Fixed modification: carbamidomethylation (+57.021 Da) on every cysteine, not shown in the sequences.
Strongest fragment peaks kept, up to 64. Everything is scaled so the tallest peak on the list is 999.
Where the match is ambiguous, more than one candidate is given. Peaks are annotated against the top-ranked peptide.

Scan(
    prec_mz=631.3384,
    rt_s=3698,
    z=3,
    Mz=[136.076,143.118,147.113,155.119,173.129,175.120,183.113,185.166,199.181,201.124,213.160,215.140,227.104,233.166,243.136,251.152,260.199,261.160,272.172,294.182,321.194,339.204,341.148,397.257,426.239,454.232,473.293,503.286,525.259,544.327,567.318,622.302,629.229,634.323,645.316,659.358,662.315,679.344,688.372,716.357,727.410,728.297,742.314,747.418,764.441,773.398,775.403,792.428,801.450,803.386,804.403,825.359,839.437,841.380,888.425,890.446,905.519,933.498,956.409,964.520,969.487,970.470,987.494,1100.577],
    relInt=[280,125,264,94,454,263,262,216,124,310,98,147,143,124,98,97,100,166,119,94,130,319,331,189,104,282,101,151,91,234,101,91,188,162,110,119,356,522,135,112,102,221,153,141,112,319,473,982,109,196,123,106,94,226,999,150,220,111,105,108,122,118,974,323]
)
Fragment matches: y7 at 888.43, b7 at 792.43, y8 at 987.49, b6 at 679.34, b7-NH3 at 775.40, b6-NH3 at 662.32, internal PEN at 341.15, y9 at 1100.58, b3 at 339.20, y6 at 773.40, internal PENI at 454.23, y1 at 147.11, a2 at 183.11, y4 at 544.33, b8 at 905.52, internal LV-CO at 185.17, y3 at 397.26, internal PE at 227.10, b3-H2O at 321.19, y8-H2O at 969.49, y5 at 659.36, y8-NH3 at 970.47, internal PENIL at 567.32, y2 at 260.20, internal LV at 213.16, internal HI at 251.15
Best candidate: D[Dehydrated]LKPENILVDNDFHIK
Chance of being right: 0.80
Close rivals: DLKPE[Dehydrated]NILVDNDFHIK (0.05)
The fragments leave the site open.
Species: Homo sapiens

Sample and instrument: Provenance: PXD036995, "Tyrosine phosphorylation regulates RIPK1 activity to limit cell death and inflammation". The sample derives from Homo sapiens. Conditions of this sample: strain: HEK293T; material: cells; genotype: overexpression of Flag-tagged human RIPK1; treatment: anti-Flag pull-down of Flag-RIPK1; extract: anti-Flag immunoprecipitate, in-gel tryptic digest. The proteins underwent trypsin digestion. Tandem mass spectra were obtained on Orbitrap Fusion by means of HCD fragmentation.